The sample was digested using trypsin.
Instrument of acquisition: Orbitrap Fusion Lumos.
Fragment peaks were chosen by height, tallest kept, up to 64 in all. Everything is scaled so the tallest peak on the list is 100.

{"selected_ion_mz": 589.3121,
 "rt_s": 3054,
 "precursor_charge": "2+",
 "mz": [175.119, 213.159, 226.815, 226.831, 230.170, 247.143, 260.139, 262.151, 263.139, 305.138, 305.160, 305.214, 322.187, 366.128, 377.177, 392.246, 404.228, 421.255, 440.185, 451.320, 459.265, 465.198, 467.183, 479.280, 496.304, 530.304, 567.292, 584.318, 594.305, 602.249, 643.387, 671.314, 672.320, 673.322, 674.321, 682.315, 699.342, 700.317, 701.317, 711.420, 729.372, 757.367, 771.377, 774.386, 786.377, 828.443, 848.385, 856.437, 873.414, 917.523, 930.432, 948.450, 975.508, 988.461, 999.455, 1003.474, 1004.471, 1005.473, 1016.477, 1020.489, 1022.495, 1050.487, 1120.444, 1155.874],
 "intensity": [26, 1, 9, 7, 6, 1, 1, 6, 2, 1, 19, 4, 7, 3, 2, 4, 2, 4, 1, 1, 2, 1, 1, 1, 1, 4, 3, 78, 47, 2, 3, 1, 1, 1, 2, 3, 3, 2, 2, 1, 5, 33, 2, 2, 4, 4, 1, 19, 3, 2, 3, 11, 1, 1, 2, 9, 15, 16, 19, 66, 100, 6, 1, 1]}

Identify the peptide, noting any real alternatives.
[TMTpro]-SSDYVFR (99%)

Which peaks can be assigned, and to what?
y1 = 175.119, VF internal = 247.143, YV internal = 263.139, y2-17 = 305.160, intact tag = 305.214, y2 = 322.187, SDY internal = 366.128, b1 = 392.246, y3-17 = 404.228, y3 = 421.255, SDYV internal = 465.198, b2 = 479.280, y4-17 = 567.292, y4 = 584.318, b3 = 594.305, y5-17 = 682.315, y5 = 699.342, a4 = 729.372, b4 = 757.367, y6 = 786.377, a5 = 828.443, b5 = 856.437